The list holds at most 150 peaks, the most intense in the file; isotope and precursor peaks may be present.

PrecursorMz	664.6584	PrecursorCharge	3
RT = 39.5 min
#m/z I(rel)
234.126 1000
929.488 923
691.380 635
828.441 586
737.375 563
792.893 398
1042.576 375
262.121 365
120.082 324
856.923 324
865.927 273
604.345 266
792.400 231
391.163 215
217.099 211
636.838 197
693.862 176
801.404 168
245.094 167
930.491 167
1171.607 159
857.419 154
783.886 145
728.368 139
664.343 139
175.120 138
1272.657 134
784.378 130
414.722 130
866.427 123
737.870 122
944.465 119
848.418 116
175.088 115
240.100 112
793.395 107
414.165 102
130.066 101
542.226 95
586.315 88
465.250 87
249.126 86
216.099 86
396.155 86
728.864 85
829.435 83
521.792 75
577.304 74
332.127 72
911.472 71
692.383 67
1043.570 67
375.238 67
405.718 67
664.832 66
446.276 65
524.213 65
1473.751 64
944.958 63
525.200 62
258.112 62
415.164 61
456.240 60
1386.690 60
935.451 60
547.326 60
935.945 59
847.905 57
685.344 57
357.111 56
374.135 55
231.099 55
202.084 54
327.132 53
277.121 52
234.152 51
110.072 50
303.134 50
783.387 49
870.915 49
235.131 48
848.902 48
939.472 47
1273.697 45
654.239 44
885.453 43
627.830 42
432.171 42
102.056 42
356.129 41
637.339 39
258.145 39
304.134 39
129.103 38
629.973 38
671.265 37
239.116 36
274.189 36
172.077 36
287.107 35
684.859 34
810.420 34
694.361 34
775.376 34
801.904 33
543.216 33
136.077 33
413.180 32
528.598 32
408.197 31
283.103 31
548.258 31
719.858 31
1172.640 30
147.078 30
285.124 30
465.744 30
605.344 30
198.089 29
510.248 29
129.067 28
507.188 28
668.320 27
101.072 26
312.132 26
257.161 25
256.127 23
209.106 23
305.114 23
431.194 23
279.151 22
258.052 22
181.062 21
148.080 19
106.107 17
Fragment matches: 175.120: y1; 274.189: y2; 375.238: y3; 446.276: y4; 547.326: y5; 604.345: y6; 691.380: y7; 828.441: y8; 414.722: y8 2+; 929.488: y9; 465.250: y9 2+; 1042.576: y10; 521.792: y10 2+; 1171.607: y11; 586.315: y11 2+; 1272.657: y12; 636.838: y12 2+; 1386.690: y13; 693.862: y13 2+; 1473.751: y14; 737.375: y14 2+; 801.404: y15 2+; 865.927: y16 2+; 939.472: y17 2+; 262.121: b2; 391.163: b3; 257.161: y2-NH3; 810.420: y8-H2O; 405.718: y8-H2O 2+; 911.472: y9-H2O; 456.240: y9-H2O 2+; 577.304: y11-H2O 2+; 627.830: y12-H2O 2+; 684.859: y13-H2O 2+; 685.344: y13-NH3 2+; 728.368: y14-H2O 2+; 792.400: y15-H2O 2+; 792.893: y15-NH3 2+; 856.923: y16-H2O 2+; 245.094: b2-NH3; 374.135: b3-NH3; 234.126: a2; 198.089: QS-H2O internal; 202.084: SN internal; 216.099: QS internal; 231.099: TE internal; 239.116: TH internal; 240.100: EQ-H2O internal; 249.126: FE-CO internal; 258.112: EQ internal; 277.121: FE internal; 285.124: SNT-H2O internal; 303.134: SNT internal; 431.194: QSNT internal; 101.072: Imm-Q; 102.056: Imm-E; 110.072: Imm-H; 120.082: Imm-F; 235.131: a2 isotope; 605.344: y6 isotope; 637.339: y12 2+ isotope; 692.383: y7 isotope; 694.361: y13 2+ isotope; 728.864: y14-H2O 2+ isotope; 737.870: y14 2+ isotope; 793.395: y15-NH3 2+ isotope; 801.904: y15 2+ isotope; 857.419: y16-H2O 2+ isotope; 866.427: y16 2+ isotope; 930.491: y9 isotope; 1043.570: y10 isotope
Putative peptide: NFEQSNTEITHSGTATVR
Confidence: almost certain
PTMs: none
Elemental formula: C82H130N26O32
Backbone bonds with an ion: 17 of 17
Precursor neutral mass: 1990.953 Da
Residues whose order the peaks leave open: none

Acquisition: The proteins were cleaved with trypsin. Instrument: Orbitrap Fusion Lumos; fragmentation: HCD.